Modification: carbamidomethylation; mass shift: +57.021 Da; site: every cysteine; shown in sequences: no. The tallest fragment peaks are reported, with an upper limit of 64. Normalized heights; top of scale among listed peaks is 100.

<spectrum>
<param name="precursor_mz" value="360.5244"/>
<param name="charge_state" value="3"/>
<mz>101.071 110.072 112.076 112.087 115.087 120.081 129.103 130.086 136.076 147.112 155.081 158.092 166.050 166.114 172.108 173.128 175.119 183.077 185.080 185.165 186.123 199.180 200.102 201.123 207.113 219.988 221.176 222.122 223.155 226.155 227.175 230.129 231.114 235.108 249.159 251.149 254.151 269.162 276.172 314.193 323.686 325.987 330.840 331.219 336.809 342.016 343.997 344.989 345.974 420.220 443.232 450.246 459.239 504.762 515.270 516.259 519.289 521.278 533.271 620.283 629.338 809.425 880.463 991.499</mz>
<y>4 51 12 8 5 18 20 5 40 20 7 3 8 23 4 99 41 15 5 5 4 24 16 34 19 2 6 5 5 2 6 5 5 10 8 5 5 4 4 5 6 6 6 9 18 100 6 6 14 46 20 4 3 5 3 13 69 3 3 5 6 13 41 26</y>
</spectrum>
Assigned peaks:
imm(Q) 101.071
imm(R-NH3) 112.087
imm(Y) 136.076
y1-NH3 158.092
y2++ 166.114
a2 172.108
y1 175.119
b2-NH3 183.077
b2 200.102
y2-NH3 314.193
y5++ 323.686
y2 331.219
y8++ 504.762
y4-H2O 515.270
y5-NH3 629.338
y6 809.425
y7 880.463
y8-NH3 991.499
Match: AQAYISDRR [99%]
Monoisotopic mass: 1078.5520 Da
Bond coverage: 6 of 8
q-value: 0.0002
Measured neutral mass: 1078.551 Da
Order not shown by the fragments: I5-D7

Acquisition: The protein sample was treated with trypsin for digestion. The peptides were measured on Orbitrap Fusion. Multiply charged fragments may be listed at their singly charged m/z, since the data were charge-deconvoluted.